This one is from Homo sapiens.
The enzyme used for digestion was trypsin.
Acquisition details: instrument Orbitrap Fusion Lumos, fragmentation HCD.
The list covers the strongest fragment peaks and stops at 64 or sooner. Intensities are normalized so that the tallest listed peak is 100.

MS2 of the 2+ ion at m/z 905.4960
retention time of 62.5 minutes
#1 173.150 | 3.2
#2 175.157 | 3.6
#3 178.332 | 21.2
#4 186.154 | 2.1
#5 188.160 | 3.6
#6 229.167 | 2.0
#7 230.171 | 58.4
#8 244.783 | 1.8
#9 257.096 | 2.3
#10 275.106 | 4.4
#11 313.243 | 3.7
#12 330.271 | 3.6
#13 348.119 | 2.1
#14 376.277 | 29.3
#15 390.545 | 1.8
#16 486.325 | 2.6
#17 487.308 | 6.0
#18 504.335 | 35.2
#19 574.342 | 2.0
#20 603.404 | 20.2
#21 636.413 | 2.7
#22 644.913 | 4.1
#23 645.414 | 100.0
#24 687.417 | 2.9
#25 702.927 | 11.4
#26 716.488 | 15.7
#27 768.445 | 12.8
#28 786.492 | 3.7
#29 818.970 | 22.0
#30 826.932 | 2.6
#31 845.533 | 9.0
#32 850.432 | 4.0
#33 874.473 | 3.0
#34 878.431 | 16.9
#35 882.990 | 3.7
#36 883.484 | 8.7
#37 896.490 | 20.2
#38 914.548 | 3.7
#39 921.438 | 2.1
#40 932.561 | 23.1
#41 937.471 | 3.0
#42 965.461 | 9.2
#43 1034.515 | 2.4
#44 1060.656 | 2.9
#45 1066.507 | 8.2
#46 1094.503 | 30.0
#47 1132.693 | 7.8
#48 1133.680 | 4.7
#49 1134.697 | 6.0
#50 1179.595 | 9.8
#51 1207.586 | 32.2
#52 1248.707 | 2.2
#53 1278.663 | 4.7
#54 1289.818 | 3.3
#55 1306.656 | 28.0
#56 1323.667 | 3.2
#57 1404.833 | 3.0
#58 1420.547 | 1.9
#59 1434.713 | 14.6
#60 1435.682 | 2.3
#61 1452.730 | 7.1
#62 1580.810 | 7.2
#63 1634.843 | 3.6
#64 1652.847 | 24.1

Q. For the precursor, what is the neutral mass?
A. 1808.977 Da, i.e. (m/z − 1.00728) × 2.

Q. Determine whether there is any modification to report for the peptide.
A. Yes, modified as follows: acetylation on the N-terminus, a TMT 6/10/11-plex tag on K5 and a TMT 6/10/11-plex tag on K11.

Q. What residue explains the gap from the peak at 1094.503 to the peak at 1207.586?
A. The spacing of 113.083 matches leucine or isoleucine (L/I), whose residue mass is 113.084.

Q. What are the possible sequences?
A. [Acetyl]-MTMDK[TMT6plex]SELVQK[TMT6plex] (very strong, 99%)

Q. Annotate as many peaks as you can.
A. 376.28 -> y1+; 504.34 -> y2+; 603.40 -> y3+; 716.49 -> y4+; 845.53 -> y5+; 932.56 -> y6+; 1289.82 -> y7+; 645.41 -> y7++; 1404.83 -> y8+; 702.93 -> y8++; 768.45 -> y9++; 818.97 -> y10++; 275.11 -> b2+; 878.43 -> b5+; 965.46 -> b6+; 1094.50 -> b7+; 1207.59 -> b8+; 1306.66 -> b9+; 1434.71 -> b10+; 486.33 -> y2-H2O+; 487.31 -> y2-NH3+; 914.55 -> y6-H2O+; 636.41 -> y7-H2O++; 257.10 -> b2-H2O+; 850.43 -> a5+; 937.47 -> a6+; 1066.51 -> a7+; 1179.60 -> a8+; 1278.66 -> a9+; 896.49 -> precursor-H2O++; 348.12 -> int. TMD; 574.34 -> int. K[TMT6plex]SE; 230.17 -> intact tag

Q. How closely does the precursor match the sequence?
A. The deviation from the calculated m/z of 905.4964 is -0.4 ppm.

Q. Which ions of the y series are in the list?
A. y1, y2, y3, y4, y5, y6, y7, y8, y9 and y10.

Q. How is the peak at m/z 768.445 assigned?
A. The peak at m/z 768.445 is assigned to y9++, which represents the last 9 residues (MDKSELVQK), charge 2+.

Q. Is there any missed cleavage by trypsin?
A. Count: 1. Location: after K5.